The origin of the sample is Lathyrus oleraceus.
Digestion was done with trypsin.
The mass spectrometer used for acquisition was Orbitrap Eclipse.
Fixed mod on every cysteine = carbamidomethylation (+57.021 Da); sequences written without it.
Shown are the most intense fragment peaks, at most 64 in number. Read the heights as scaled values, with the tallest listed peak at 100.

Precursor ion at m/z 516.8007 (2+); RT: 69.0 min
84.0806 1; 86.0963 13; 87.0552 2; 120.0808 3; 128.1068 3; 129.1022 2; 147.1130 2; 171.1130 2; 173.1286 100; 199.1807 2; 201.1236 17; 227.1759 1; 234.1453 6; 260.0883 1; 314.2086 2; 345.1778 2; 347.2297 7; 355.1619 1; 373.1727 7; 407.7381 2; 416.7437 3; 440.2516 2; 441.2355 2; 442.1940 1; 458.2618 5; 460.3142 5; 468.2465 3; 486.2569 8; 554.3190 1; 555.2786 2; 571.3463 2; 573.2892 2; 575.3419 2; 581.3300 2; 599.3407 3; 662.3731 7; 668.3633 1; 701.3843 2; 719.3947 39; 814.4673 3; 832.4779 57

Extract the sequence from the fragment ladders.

The uncharged mass of the precursor at m/z 516.8007 (2+) is 1031.587 Da.

y ladder (C-terminus first), start = water + proton (19.018):
y1 147.1130: +128.0952 = K
y2 234.1453: +87.0323 = S
y3 347.2297: +113.0844 = L/I
y4 460.3142: +113.0845 = L/I
y5 575.3419: +115.0277 = D
y6 662.3731: +87.0312 = S
y7 719.3947: +57.0216 = G
y8 832.4779: +113.0832 = L/I
Remaining mass between the last y ion and MH+: 200.12 = a gap that fits L/I + S, or T + V (order open)

b series, read from the N-terminus, starting from a proton (1.007):
b2 201.1236: +200.1163 = a gap that fits L/I + S, or T + V (order open)
b3 314.2086: +113.0850 = L/I
b5 458.2618: +144.0532 = a gap that fits G + S (order open)
b6 573.2892: +115.0274 = D

That gives [200.1163]LGSDLLSK; these steps do not settle the rest. L = Leu or Ile.

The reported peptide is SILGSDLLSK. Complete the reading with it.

200.1163: SI, 200.116 by calculation
Calculated mass 1031.586 Da; observed 1031.587 Da.

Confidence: very strong, 99%
Assignments:
a2	173.13
y8	832.48
y7	719.39
b2	201.12
Imm-L/I	86.10
y6	662.37
y3	347.23
int(LGSD)	373.17
y2	234.15
y4	460.31
b5	458.26
y8-H2O	814.47
y8^2	416.74
y5	575.34
y7-H2O	701.38
y8-H2O^2	407.74
b6-H2O	555.28
b6	573.29
y1-H2O	129.10
int(LG)	171.11
b5-H2O	440.25
b3	314.21
y1	147.11
int(IL-CO)	199.18
int(GSD)	260.09
Imm-K-NH3	84.08
b7-H2O	668.36
int(IL)	227.18